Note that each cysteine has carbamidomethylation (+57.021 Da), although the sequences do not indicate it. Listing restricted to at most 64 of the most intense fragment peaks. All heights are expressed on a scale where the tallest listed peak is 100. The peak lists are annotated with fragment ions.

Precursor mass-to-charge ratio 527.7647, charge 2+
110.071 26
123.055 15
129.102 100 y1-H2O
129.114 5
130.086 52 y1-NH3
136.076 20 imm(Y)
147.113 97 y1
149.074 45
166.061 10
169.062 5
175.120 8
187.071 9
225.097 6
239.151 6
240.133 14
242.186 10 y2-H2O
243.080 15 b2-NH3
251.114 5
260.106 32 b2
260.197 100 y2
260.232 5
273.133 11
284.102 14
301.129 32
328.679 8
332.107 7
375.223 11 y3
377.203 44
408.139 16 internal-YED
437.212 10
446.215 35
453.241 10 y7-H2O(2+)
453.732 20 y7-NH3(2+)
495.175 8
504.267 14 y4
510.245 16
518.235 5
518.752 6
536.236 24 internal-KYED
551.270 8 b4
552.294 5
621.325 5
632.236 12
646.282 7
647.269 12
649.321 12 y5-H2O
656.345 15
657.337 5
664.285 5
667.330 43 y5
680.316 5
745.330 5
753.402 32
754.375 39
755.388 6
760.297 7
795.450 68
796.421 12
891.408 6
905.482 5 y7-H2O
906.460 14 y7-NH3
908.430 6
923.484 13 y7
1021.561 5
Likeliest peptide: MQKYEDIK
Posterior probability: 0.99
Also possible: none
Chemical formula: C46H75N11O15S
Theoretical neutral mass: 1053.5165 Da
Explained intensity: 50%
Backbone bonds with an ion: 7 of 7
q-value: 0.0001
Neutral mass: 1053.515 Da

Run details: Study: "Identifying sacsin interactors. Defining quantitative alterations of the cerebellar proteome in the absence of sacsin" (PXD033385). The study covers Homo sapiens and Mus musculus. Conditions of this sample: strain: C57BL/6; material: cerebellum; genotype: Sacs knockout; extract: whole tissue lysate (8 M urea); method: Orbitrap Exploris 480. enzyme=trypsin. The data were collected using HCD fragmentation.